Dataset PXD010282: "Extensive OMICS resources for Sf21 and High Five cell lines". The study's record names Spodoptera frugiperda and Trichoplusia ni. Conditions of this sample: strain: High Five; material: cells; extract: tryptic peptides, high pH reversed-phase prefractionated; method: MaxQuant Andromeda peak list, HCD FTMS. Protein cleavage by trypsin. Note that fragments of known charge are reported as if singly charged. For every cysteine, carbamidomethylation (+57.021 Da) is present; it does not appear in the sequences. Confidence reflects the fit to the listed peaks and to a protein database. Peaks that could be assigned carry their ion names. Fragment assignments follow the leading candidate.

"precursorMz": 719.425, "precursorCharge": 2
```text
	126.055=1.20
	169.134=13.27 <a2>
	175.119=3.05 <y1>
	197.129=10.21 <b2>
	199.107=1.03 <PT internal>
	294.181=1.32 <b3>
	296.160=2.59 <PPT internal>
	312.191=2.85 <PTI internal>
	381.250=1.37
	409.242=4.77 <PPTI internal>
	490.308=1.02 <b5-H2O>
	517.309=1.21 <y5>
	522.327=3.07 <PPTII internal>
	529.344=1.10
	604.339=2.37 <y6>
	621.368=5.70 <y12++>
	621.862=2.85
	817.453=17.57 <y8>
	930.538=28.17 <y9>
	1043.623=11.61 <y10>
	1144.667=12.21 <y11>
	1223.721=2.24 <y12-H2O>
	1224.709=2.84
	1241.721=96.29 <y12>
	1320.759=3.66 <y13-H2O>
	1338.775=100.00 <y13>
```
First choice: VPPTIIVNSAGITR, 0.99
Modifications: none | Backbone bonds with an ion: 9 of 13 | Neutral mass: 1436.835 Da | Order taken from the database: V7-N8, A10-T13